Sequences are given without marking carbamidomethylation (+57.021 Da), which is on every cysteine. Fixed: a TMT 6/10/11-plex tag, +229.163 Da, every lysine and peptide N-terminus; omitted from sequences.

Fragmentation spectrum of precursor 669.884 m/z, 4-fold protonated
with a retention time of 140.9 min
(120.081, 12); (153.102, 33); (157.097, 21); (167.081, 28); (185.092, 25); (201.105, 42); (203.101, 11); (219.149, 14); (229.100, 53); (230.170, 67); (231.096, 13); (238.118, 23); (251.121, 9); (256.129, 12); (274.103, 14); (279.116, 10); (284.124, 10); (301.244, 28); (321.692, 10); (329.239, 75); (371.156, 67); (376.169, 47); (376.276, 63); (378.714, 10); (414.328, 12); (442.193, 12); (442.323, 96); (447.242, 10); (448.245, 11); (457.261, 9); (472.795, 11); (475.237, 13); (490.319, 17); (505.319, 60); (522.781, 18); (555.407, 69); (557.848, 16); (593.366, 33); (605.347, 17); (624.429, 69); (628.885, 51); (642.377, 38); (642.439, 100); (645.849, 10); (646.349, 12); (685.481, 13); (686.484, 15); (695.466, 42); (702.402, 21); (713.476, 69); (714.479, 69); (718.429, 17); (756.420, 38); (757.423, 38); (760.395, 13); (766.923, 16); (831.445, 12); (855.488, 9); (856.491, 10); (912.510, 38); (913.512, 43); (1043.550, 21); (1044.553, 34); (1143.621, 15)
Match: KIEDLGAAM(+15.99)EEALILDNK (0.90)
PTMs: oxidation on M9 | Matched intensity: 18% | Bond coverage: 11 of 17 | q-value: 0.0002
Fragment annotation:
ion	m/z
tag ion	230.170
y1+	376.276
b4++	472.795
y2+	490.319
b6++	557.848
b7++	593.366
y3+	605.347
b8++	628.885
b9++	702.402
y4+	718.429
b10++	766.923
b11++	831.445

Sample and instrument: The sample is from Sus scrofa domesticus. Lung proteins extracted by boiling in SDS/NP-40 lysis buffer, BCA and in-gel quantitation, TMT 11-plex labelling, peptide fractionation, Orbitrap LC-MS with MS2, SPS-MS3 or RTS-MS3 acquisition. Sample conditions: material: lung tissue; tmt mix: control and hydrogen sulfide inhalation lung samples; fraction: fraction 4. Protease: trypsin. MS instrument: Orbitrap Fusion Lumos | fragmentation: HCD.